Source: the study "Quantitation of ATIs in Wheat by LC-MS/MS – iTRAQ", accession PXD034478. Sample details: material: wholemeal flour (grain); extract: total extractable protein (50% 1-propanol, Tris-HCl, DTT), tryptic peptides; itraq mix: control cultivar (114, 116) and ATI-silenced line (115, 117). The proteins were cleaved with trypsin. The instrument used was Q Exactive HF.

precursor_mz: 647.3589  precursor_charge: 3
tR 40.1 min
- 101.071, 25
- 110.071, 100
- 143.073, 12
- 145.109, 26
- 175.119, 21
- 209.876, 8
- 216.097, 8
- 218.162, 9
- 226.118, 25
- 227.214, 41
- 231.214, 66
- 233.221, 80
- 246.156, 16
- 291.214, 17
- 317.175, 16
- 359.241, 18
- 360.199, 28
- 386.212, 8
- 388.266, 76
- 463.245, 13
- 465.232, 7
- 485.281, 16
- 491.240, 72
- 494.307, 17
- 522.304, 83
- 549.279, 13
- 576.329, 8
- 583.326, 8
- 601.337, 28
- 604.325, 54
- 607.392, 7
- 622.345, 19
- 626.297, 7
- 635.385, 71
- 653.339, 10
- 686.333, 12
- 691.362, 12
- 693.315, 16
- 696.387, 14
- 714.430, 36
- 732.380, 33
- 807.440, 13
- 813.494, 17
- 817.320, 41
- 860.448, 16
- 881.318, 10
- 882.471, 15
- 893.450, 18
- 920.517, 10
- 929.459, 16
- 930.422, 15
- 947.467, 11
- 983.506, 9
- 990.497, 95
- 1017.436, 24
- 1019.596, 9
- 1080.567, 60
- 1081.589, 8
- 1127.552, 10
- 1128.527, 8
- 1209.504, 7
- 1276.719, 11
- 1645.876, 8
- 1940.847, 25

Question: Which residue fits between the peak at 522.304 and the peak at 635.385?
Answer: Gap of 113.081 observed, consistent with residue mass 113.084 for leucine or isoleucine (L/I).

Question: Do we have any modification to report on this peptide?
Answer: Yes, the peptide is modified: an iTRAQ 4-plex tag on the N-terminus and an iTRAQ 4-plex tag on K14.

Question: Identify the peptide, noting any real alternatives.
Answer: (itraq4)-TIYIPQPTWGNHPK(itraq4), 99%

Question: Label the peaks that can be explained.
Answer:
mz,ion
101.07,imm Q
110.07,imm H
145.11,whole tag
218.16,a1
246.16,b1
291.21,y1
359.24,b2
388.27,y2
494.31,a3
522.30,b3
607.39,a4
622.35,y4-NH3
635.39,b4
653.34,y10 2+
696.39,y5
714.43,b5-H2O
882.47,y6
983.51,y7
1080.57,y8

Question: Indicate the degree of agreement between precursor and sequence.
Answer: Error -0.6 ppm vs. calculated m/z 647.3593.